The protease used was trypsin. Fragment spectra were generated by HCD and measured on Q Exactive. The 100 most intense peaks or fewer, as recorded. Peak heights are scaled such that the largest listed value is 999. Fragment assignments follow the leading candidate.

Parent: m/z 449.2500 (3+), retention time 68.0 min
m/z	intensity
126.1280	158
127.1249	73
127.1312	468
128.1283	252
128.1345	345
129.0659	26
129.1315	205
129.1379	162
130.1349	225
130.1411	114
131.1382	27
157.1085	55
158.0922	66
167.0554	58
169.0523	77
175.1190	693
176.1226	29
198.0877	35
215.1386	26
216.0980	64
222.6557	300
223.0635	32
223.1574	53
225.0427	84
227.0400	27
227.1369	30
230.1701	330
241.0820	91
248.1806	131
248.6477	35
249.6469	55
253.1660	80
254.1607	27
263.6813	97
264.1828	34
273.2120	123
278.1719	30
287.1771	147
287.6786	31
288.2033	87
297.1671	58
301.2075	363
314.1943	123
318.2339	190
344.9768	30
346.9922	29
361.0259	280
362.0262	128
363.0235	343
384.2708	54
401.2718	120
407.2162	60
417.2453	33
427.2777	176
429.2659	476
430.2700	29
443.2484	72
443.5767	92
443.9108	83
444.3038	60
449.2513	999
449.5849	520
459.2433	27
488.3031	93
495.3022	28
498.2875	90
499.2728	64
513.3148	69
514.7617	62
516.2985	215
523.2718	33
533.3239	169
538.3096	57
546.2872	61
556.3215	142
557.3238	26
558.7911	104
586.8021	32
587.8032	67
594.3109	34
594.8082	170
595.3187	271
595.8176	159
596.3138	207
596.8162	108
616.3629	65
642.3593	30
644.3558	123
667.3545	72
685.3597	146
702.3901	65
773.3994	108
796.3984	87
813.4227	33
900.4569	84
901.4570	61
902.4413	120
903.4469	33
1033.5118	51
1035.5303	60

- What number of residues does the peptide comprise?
  Number of residues: 9.

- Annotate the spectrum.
  175.1190 (y1 +R); 444.3038 (y3 +IR); 222.6557 (y3++); 287.1771 (y4++ +E); 702.3901 (y5 +E); 459.2433 (y7++ +SQ); 523.2718 (y8++ +Q); 301.2075 (b1 +[TMT6plex]-A); 429.2659 (b2 +Q); 516.2985 (b3 +S); 644.3558 (b4 +Q); 773.3994 (b5 +E); 902.4413 (b6 +E); 157.1085 (y1-H2O); 158.0922 (y1-NH3); 314.1943 (y2-NH3); 427.2777 (y3-NH3); 556.3215 (y4-NH3); 278.1719 (y4-H2O++); 685.3597 (y5-NH3); 813.4227 (y6-NH3); 407.2162 (y6-NH3++); 900.4569 (y7-NH3); 514.7617 (y8-NH3++); 498.2875 (b3-H2O); 499.2728 (b3-NH3); 273.2120 (a1); 401.2718 (a2); 488.3031 (a3); 616.3629 (a4); 443.2484 (precursor-H2O+++); 443.5767 (precursor-NH3+++); 449.2513 (precursor+++); 198.0877 (internal QS-H2O); 216.0980 (internal QS); 230.1701 (cleaved tag); 126.1280 (reporter); 127.1249 (reporter); 127.1312 (reporter); 128.1283 (reporter); 128.1345 (reporter); 129.1315 (reporter); 129.1379 (reporter); 130.1349 (reporter); 130.1411 (reporter); 131.1382 (reporter); 176.1226 (y1 iso1); 223.1574 (y3++ iso1); 287.6786 (y4++ iso1); 430.2700 (b2 iso1); 443.9108 (precursor-NH3+++ iso1); 449.5849 (precursor+++ iso1); 557.3238 (y4-NH3 iso1); 901.4570 (y7-NH3 iso1); 903.4469 (b6 iso1)

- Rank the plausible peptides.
  [TMT6plex]-AQSQEEIRR [confident]

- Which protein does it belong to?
  Pericentrin (PCNT, O95613), residues 461 to 469.

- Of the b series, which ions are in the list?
  b1, b2, b3, b4, b5 and b6.

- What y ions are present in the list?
  y1, y3, y4, y5, y7 and y8.